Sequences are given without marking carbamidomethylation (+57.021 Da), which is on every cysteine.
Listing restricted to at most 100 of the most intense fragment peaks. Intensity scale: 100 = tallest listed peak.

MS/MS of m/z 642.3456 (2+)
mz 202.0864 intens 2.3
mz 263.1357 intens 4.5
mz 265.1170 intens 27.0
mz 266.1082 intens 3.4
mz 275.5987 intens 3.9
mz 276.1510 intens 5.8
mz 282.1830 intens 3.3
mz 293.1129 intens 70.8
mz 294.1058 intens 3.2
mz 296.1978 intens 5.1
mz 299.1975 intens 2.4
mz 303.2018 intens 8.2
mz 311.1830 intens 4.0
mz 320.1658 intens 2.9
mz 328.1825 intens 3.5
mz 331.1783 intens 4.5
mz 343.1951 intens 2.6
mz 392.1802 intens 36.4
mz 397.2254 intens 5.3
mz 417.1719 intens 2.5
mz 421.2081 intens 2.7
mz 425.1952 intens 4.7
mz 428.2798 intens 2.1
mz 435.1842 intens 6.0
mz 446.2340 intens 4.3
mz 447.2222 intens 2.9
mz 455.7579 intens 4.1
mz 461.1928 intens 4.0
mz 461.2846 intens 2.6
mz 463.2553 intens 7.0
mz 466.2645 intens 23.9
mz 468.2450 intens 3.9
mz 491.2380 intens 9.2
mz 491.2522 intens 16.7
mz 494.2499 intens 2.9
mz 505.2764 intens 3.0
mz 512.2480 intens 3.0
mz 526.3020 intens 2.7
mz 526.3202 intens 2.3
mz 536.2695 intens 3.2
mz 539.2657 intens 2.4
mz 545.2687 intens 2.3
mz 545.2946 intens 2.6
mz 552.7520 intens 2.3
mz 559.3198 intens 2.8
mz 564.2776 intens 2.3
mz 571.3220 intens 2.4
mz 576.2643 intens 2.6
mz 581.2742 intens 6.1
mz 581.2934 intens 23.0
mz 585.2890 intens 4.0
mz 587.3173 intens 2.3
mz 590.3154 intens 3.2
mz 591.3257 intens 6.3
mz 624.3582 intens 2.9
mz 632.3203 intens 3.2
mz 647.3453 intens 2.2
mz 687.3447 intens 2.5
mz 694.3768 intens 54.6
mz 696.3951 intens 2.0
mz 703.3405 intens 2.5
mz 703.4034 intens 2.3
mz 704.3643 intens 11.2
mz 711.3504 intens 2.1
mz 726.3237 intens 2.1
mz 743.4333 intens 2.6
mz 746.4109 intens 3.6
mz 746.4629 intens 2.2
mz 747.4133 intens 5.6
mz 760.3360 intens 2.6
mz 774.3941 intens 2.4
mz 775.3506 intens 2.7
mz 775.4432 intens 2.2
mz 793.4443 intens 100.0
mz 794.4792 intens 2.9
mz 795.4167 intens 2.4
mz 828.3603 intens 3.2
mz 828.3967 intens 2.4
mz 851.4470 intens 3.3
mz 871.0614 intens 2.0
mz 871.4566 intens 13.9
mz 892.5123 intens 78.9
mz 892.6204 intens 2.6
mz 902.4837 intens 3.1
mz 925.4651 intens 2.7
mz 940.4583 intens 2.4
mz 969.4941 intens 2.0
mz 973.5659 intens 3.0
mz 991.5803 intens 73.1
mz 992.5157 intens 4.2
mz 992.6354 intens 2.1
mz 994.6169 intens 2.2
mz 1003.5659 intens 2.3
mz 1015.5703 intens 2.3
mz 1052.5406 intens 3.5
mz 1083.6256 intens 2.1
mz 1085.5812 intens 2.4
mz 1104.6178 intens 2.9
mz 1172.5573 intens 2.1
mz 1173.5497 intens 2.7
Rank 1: YEVVVIDYGVK - very strong
Mods: none
Calculated mass: 1282.6809 Da
Precursor error: -3.3 ppm
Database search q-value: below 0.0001
From protein: Carbamoyl phosphate synthase small chain (carA, Q9A4J7)
Protein positions: 201-211
Organism: Caulobacter vibrioides
Neutral mass: 1282.677 Da
Order taken from the database: Y1-E2, G9-K11
Interpreted peaks: a2+ (265.1170) | b2+ (293.1129) | y3+ (303.2018) | b3+ (392.1802) | y7++ (397.2254) | int. DYGV (435.1842) | a4+ (463.2553) | y4+ (466.2645) | b4+ (491.2522) | y5+ (581.2934) | b5+ (590.3154) | y6+ (694.3768) | b6+ (703.4034) | y7+ (793.4443) | y8+ (892.5123) | y9-H2O+ (973.5659) | y9+ (991.5803)
Another precursor seems to contribute: LDWPAAGALDEK (2+, m/z 643.32): b4+ (512.2480) | y6+ (632.3203) | y8+ (774.3941) | y9+ (871.4566) | y11+ (1172.5573)

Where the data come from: The sample is from Caulobacter vibrioides NA1000. Sample conditions: strain: NA1000; medium: PYE. Digestion was done with trypsin. MS instrument: timsTOF Pro.